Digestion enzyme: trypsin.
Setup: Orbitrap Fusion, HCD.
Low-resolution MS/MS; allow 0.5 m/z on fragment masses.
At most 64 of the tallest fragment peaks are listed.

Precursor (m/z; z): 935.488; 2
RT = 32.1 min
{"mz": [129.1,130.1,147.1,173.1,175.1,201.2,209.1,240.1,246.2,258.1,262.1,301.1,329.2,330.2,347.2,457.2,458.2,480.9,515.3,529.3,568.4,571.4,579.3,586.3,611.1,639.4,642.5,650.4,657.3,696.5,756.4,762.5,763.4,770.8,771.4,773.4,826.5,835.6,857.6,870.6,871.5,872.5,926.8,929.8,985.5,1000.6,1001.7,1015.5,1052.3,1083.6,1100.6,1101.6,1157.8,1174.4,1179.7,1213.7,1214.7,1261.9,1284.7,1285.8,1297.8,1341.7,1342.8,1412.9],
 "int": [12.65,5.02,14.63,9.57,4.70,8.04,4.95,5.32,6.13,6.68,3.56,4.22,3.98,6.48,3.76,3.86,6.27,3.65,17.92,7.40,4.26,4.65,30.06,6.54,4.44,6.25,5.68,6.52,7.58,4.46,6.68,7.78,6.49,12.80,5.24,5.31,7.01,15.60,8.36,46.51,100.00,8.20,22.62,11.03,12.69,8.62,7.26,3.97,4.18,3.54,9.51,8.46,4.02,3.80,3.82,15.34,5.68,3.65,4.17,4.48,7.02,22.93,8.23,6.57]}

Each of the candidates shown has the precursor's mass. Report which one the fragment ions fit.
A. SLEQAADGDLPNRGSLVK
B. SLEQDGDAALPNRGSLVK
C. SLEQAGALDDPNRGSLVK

C

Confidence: very strong, 99%
Ion assignments: 129.1 is y1-H2O, 147.1 is y1, 173.1 is a2, 201.2 is b2, 246.2 is y2, 330.2 is b3, 458.2 is b4, 529.3 is b5, 568.4 is b6-H2O, 586.3 is b6, 639.4 is b7-H2O, 657.3 is b7, 770.8 is y15^2, 773.4 is y7, 835.6 is y16^2, 870.6 is y8, 926.8 is parent-H2O^2, 985.5 is y9, 1000.6 is b10, 1083.6 is y10-NH3, 1100.6 is y10, 1213.7 is y11, 1214.7 is y11 isotope, 1284.7 is y12, 1341.7 is y13, 1342.8 is y13 isotope, 1412.9 is y14